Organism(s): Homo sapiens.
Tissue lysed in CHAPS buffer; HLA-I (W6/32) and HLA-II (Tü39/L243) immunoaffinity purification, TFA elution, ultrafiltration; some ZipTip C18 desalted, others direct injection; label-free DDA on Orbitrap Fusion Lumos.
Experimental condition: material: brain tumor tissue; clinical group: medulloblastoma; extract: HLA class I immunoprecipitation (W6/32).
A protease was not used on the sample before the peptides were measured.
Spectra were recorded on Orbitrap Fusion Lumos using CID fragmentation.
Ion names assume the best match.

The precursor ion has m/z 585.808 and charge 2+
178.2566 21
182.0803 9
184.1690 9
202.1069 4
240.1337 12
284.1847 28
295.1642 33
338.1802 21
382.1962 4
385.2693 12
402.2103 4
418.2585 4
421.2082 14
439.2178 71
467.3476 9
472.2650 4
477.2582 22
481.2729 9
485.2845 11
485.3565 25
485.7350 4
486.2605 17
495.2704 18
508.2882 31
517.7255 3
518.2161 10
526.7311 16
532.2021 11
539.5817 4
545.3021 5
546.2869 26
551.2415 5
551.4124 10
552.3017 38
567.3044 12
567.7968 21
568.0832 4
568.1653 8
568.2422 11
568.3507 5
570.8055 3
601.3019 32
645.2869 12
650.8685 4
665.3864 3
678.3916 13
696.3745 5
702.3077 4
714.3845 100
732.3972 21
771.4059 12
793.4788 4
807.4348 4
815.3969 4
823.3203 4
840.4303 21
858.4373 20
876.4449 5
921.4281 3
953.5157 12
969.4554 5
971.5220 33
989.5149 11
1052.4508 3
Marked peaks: 182.0803 is y(1), 295.1642 is y(2), 382.1962 is y(3), 439.2178 is y(4), 552.3017 is y(5), 665.3864 is y(6), 793.4788 is y(7), 732.3972 is b(6), 876.4449 is b(8), 495.2704 is b(9)^2+, 421.2082 is y(4)-H2O, 601.3019 is b(5)-H2O, 714.3845 is b(6)-H2O, 771.4059 is b(7)-H2O, 858.4373 is b(8)-H2O, 971.5220 is b(9)-H2O, 486.2605 is b(9)-H2O^2+
Sequence: ETM(ox)KILGSLY (firm, 99%)
Monoisotopic mass: 1169.6002 Da; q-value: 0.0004; Protein's organism: Homo sapiens; Precursor neutral mass: 1169.601 Da; Order not shown by the fragments: E1-M3